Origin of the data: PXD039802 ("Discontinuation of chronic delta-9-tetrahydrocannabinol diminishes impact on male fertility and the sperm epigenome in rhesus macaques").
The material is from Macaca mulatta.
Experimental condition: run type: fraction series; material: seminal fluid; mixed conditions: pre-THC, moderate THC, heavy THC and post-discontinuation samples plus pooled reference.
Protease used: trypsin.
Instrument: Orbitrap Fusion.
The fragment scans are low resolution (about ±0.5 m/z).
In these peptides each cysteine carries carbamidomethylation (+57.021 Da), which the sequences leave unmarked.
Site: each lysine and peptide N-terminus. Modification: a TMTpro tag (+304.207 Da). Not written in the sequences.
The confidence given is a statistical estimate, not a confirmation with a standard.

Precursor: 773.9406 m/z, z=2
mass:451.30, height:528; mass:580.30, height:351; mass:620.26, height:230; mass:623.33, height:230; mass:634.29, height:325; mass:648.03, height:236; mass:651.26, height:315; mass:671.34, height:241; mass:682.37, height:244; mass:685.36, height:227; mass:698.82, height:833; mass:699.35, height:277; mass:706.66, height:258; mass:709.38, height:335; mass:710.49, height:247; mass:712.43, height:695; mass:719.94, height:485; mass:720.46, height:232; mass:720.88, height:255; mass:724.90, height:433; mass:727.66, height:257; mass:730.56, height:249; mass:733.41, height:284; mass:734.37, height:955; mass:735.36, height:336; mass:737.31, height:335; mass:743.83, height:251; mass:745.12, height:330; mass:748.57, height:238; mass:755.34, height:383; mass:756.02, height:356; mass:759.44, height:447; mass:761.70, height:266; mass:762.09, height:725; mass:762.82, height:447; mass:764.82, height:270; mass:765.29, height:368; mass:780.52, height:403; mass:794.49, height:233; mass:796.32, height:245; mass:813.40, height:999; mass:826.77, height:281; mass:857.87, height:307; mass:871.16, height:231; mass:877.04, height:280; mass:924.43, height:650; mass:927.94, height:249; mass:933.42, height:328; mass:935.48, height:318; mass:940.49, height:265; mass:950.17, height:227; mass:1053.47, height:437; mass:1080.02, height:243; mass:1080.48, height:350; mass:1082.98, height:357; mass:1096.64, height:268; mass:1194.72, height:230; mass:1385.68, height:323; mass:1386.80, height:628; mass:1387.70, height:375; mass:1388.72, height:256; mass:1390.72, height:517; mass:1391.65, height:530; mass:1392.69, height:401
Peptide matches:
* SVQDQAYK (90%)
Modifications: only the fixed ones; Molecular formula: C56[13C]14H113N13[15N]4O21; Theoretical neutral mass: 1545.8648 Da; Error: +1.2 ppm; Matched intensity: 17%; Cleavages seen: 4 of 7; Protein: Pro-neuregulin-2, membrane-bound isoform (NRG2, F6T2F6)
Annotated peaks:
mz,ion
813.40,y4
734.37,b4
451.30,y1
765.29,precursor-18(2+)
735.36,b4 M+1
933.42,b6
1096.64,b7
685.36,y3